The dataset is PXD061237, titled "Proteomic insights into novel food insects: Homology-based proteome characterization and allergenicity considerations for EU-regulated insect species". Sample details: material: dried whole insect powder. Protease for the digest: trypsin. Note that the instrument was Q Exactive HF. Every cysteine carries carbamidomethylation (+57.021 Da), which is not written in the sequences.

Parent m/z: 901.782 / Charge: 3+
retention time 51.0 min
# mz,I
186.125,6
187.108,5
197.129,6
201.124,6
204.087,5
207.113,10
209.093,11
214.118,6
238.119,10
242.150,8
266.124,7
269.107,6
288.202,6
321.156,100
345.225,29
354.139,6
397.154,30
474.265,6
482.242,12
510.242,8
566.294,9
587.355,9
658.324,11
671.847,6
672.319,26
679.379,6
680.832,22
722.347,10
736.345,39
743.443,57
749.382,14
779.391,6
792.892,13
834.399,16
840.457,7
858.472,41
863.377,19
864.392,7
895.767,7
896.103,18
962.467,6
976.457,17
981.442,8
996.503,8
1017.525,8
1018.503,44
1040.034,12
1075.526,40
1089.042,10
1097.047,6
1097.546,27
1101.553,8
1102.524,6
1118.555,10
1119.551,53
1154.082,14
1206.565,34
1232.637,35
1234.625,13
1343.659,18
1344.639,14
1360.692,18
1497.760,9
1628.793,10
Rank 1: QPGMID[Dehydrated]SHLVM[Oxidation]HQLTCNGVLEGIR
Match confidence: long shot, 30%
Other contenders: QPGMIDS[Dehydrated]HLVM[Oxidation]HQLTCNGVLEGIR, long shot, 10%
Too few site-determining ions to place the modification firmly.
Neutral mass: 2702.324 Da
Peak identities (first sequence): y7 743.44 | b4-NH3 397.15 | y3 345.23 | precursor-NH3³⁺ 896.10 | b12 1344.64 | b2-NH3 209.09 | y10 1118.56 | y19²⁺ 1089.04 | y5 587.36 | y10-NH3 1101.55 | b5-NH3 510.24 | y9 1017.53 | y8-NH3 840.46 | precursor-H2O³⁺ 895.77 | y4 474.27 | y2 288.20 | y12-NH3²⁺ 671.85